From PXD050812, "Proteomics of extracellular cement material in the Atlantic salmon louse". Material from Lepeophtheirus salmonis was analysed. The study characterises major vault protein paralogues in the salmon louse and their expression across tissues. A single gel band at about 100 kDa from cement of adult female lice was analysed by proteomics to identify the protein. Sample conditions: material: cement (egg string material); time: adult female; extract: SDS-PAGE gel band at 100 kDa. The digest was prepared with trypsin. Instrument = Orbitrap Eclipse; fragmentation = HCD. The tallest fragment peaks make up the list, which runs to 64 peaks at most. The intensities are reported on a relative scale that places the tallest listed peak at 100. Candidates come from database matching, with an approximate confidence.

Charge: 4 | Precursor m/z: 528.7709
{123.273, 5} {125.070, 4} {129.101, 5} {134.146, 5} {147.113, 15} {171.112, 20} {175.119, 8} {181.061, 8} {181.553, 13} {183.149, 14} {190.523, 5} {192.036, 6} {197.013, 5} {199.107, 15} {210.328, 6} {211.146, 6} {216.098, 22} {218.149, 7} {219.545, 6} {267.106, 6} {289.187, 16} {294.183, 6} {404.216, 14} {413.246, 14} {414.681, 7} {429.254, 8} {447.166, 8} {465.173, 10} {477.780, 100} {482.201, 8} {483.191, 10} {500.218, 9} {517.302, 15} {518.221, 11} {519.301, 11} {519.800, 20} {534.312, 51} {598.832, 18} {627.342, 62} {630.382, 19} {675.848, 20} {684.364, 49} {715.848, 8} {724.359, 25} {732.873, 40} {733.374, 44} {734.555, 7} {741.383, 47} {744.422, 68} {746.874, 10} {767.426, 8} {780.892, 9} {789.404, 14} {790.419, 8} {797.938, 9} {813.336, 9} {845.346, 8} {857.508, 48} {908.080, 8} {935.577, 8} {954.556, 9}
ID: SQGGTSLNNGEIELMLHRR (high, 99%)
Mods: none; Molecular formula: C86H146N30O30S; Share of listed intensity explained: 37%; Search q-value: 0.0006; Measured neutral mass: 2111.054 Da; Order not shown by the fragments: S1-Q2, G3-S6, I12-E13, L14-R18
Fragment ions:
y1	175.119
b2	216.098
y6 2+	413.246
b6	518.221
y8 2+	534.312
y9 2+	598.832
y10 2+	627.342
y11-NH3 2+	675.848
y11 2+	684.364
y12-NH3 2+	732.873
y12-NH3 2+ iso1	733.374
y12 2+	741.383
Likely co-fragmented peptide: TPINLIDAAK, 2+, precursor 528.31. Ions: y1 147.113, b2 199.107, y2 218.149, y3 289.187, y4 404.216, y5 517.302, y6 630.382, y7 744.422, b7 767.426, y8 857.508, y9 954.556